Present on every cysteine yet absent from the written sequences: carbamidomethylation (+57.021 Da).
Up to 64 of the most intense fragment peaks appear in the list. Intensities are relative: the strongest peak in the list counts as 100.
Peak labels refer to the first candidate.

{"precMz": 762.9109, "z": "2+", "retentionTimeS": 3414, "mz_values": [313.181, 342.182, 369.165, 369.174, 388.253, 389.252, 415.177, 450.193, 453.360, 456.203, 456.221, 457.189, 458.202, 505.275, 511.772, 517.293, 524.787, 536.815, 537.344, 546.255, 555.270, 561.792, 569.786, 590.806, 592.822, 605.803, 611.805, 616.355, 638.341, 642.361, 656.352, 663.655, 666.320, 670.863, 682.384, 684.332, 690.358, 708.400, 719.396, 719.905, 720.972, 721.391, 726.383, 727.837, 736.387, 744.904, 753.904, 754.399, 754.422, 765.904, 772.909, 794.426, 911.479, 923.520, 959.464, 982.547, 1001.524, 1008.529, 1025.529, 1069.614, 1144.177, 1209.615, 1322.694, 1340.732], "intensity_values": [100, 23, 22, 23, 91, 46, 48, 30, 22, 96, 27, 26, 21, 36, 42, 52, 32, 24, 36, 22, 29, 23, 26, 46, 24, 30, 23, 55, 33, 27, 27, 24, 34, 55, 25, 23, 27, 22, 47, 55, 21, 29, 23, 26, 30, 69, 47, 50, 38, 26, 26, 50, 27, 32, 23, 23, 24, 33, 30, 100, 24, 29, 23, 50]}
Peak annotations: 388.25 [y_4], 517.29 [y_5 +E], 616.36 [y_6 +V], 1069.61 [y_10], 592.82 [y_11++ +D], 642.36 [y_12++ +V], 1340.73 [y_13 +G], 670.86 [y_13++], 719.40 [y_14++ +P], 456.20 [b_5], 794.43 [b_8 +PLK], 1008.53 [b_10 +DV], 1322.69 [y_13-H2O], 753.90 [parent-H2O++], 754.40 [parent-NH3++], 369.17 [internal-PGVD], 415.18 [internal-DVEA]
Likeliest peptide: SPGVDPLKDVEALGK (prob. 99%)
Mods: none | Error: -8.0 ppm | Matched intensity: 37% | Backbone bonds with an ion: 9 of 14 | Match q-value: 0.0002 | Precursor neutral mass: 1523.807 Da | Residues the ladder does not order: P6-K8, A12-K15

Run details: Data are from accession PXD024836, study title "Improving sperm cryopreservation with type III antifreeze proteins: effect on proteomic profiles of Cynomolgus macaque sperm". Conditions of this sample: organism: Macaca fascicularis; material: sperm. Cleavage enzyme: trypsin. Note that the instrument was timsTOF Pro.